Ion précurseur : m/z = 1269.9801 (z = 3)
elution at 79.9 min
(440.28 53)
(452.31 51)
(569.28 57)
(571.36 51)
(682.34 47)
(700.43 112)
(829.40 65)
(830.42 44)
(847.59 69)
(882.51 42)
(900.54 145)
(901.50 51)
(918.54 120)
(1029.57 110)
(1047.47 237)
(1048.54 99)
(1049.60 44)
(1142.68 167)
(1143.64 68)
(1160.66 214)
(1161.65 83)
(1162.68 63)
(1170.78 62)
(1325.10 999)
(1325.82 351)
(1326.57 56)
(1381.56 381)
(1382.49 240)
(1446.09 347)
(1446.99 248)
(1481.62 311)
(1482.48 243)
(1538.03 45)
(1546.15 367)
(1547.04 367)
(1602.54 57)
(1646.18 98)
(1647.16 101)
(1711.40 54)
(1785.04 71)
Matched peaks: 1325.10: y24^2, 1381.56: y25^2, 1546.15: y28^2, 1446.09: y26^2, 1481.62: y27^2, 1047.47: b10, 1160.66: b11, 1142.68: b11-H2O, 900.54: b9-H2O, 918.54: b9, 700.43: b7-H2O, 1029.57: b10-H2O, 1048.54: b10 M+1, 1646.18: y30^2, 1161.65: b11 M+1, 847.59: b8, 1143.64: b11-H2O M+1, 829.40: b8-H2O, 1602.54: y29^2, 571.36: y10^2, 901.50: b9-H2O M+1, 830.42: b8-H2O M+1
First choice: SAVMESIEAEIPLVVC[Carbamidomethyl]ITEGVPVKDTAEFFTAAQR
Probability correct: 60%
Precursor neutral mass: 3806.918 Da

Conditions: Sample source (organism): Cutibacterium granulosum DSM 20700. For digestion, trypsin was used. MS2 spectra: CID, acquired on Orbitrap Fusion Lumos. MS2 resolution: low (0.5 m/z tolerance).